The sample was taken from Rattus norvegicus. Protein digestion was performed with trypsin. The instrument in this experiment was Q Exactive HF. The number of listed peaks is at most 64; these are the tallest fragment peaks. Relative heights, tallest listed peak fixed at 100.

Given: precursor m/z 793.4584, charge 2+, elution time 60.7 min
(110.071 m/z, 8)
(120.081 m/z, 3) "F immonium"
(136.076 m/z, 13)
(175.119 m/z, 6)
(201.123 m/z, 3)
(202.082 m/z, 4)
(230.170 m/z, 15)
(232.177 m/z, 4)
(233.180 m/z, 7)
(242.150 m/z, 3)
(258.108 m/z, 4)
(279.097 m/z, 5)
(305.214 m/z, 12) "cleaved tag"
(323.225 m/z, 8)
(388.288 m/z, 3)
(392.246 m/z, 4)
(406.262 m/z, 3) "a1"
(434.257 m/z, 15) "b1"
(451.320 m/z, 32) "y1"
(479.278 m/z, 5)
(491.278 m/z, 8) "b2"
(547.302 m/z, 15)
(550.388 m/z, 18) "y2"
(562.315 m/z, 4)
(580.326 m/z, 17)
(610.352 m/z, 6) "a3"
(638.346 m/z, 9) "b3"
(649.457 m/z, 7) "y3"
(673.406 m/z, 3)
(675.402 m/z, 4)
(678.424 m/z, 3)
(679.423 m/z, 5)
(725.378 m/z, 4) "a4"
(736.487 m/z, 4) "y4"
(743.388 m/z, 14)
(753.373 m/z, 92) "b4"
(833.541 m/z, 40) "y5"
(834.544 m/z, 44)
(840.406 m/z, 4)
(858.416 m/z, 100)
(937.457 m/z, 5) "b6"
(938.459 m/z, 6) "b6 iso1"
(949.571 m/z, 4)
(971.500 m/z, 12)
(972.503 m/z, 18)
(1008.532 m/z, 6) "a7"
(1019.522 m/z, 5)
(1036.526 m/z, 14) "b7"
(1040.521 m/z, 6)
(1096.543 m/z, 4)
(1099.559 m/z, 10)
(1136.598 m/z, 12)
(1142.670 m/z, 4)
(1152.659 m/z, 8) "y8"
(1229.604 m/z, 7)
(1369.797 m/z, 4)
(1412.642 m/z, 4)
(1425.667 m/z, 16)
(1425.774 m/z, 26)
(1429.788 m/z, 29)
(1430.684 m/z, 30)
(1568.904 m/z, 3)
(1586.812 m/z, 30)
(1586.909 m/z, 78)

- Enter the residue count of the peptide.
  The peptide has 9 residues.

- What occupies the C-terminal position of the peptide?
  Lysine (K).

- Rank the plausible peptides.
  (tmtpro)-EGFDPSVVK(tmtpro)
Chance of being right: 0.99
Could also be: none